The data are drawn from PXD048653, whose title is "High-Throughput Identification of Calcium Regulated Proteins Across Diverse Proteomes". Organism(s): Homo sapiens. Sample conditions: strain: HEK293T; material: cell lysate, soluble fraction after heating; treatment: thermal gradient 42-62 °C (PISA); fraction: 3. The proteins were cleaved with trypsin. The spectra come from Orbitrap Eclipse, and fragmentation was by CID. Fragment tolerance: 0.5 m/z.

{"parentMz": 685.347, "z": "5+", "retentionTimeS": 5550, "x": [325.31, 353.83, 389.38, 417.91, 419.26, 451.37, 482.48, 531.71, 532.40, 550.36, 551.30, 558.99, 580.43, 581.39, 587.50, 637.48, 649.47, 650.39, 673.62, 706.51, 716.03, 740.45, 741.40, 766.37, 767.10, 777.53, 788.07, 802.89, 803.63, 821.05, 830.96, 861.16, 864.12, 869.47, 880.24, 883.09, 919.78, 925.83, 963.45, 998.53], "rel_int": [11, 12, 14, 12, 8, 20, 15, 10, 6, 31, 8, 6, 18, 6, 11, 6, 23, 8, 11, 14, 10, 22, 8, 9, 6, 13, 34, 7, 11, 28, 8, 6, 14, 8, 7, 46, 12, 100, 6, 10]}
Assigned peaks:
* 925.83 = y(19)^3
* 883.09 = y(17)^3
* 788.07 = y(14)^3
* 550.36 = b(2)
* 821.05 = y(15)^3
* 649.47 = b(3)
* 740.45 = y(3)
* 451.37 = y(1)
* 580.43 = y(2)
* 482.48 = b(7)^2
* 706.51 = b(4)
* 389.38 = b(5)^2
* 864.12 = y(16)^3
* 777.53 = b(5)
* 353.83 = b(4)^2
* 417.91 = b(6)^2
* 325.31 = b(3)^2
* 998.53 = y(5)
* 716.03 = y(6)^2
* 830.96 = y(8)^2
* 650.39 = b(3) 13C
* 869.47 = y(4)
* 741.40 = y(3) 13C
* 551.30 = b(2) 13C
* 419.26 = b(1)
* 532.40 = b(2)-H2O
* 963.45 = b(7)
* 581.39 = y(2) 13C
First choice: (tmtpro)-NMVGAGEVDEDLEVETK(tmtpro)EEC(cam)EK(tmtpro)
Assignment confidence: confident
Modifications: a TMTpro tag on the N-terminus, a TMTpro tag on K17, carbamidomethylation on C20 and a TMTpro tag on K22
Backbone bonds with an ion: 15 of 21
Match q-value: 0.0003
Species: Homo sapiens
Observed mass: 3421.699 Da
Order not fixed by the main ion series: D9-V14, E15-T16